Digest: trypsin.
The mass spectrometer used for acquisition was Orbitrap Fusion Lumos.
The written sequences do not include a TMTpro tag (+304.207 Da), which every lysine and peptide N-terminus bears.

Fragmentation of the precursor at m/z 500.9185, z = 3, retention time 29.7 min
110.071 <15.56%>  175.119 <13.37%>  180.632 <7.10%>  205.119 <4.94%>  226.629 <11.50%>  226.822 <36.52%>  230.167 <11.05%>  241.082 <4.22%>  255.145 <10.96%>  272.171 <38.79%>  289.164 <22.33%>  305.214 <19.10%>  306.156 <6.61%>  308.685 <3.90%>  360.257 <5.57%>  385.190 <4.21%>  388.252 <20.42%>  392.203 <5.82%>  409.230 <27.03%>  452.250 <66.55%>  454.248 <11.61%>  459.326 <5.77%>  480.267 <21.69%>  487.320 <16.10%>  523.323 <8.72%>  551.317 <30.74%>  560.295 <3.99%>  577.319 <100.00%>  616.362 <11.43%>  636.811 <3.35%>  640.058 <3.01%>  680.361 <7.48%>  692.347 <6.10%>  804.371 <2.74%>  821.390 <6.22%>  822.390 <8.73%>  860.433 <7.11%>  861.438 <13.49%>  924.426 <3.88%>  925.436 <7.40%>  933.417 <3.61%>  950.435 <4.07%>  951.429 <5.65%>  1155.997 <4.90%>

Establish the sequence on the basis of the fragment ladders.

The precursor sits at m/z 500.9185 with charge 3+, so the neutral mass is 1499.734 Da.

y ions in order from the C-terminus, measured from water plus a proton (19.018):
y1 175.119: +156.101 = R
y2 272.171: +97.052 = P
y3 409.230: +137.059 = H
y4 480.267: +71.037 = A
y5 577.319: +97.052 = P
y6 692.347: +115.028 = D
y7 821.390: +129.043 = E
y8 950.435: +129.045 = E
Gap between the last y ion and the whole peptide (MH+): 550.31 = possibly M(+15.99) + V, after taking off the terminal +304.21 (order not shown)

The b ladder begins at 1.007 (a proton) and is read from the N-terminus:
b1 452.250: +451.243 = M(+15.99) with the terminal +304.21
b2 551.317: +99.067 = V
b3 680.361: +129.044 = E
b5 924.426: +244.065 = possibly D + E (order not shown)

The peptide that matches is M[+15.9949]VEEDPAHPR, with a calculated mass of 1499.736 Da.

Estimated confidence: 99%
Annotated peaks: 175.12 (y1); 272.17 (y2); 409.23 (y3); 205.12 (y3++); 480.27 (y4); 577.32 (y5); 289.16 (y5++); 692.35 (y6); 821.39 (y7); 950.44 (y8); 452.25 (b1); 551.32 (b2); 680.36 (b3); 924.43 (b5); 255.15 (y2-NH3); 392.20 (y3-NH3); 560.30 (y5-NH3); 487.32 (b2-CH4SO); 616.36 (b3-CH4SO); 860.43 (b5-CH4SO); 523.32 (a2); 306.16 (internal PAH); 110.07 (H immonium); 305.21 (cleaved tag)